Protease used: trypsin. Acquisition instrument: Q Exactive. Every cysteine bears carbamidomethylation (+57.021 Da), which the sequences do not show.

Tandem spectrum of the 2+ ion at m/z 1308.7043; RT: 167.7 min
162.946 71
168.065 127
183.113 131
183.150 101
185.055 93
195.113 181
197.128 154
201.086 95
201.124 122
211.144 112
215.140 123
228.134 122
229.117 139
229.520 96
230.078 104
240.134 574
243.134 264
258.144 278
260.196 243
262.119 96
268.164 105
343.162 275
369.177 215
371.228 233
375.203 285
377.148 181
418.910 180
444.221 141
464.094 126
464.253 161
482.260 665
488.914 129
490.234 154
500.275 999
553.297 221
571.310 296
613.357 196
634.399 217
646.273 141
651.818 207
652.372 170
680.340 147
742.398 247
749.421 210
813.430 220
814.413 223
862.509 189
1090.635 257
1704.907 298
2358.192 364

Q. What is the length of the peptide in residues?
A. 22 residues long.

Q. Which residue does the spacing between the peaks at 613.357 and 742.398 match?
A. The step is 129.041; glutamate (E) has residue mass 129.043 and matches it.

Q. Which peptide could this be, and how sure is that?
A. IEKELEAVCQDVLNLLDNFLIK, probability 0.99

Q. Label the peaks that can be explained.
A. 215.140 a2; 243.134 b2; 260.196 y2; 343.162 int QDV; 371.228 b3; 375.203 int NFL; 377.148 int DNF; 482.260 b4-H2O; 490.234 int LDNF; 500.275 b4; 613.357 b5; 634.399 y5; 742.398 b6; 749.421 y6; 813.430 b7; 862.509 y7; 1704.907 y14

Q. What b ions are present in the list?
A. b2, b3, b4, b5, b6 and b7.

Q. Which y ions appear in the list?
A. y2, y5, y6, y7 and y14.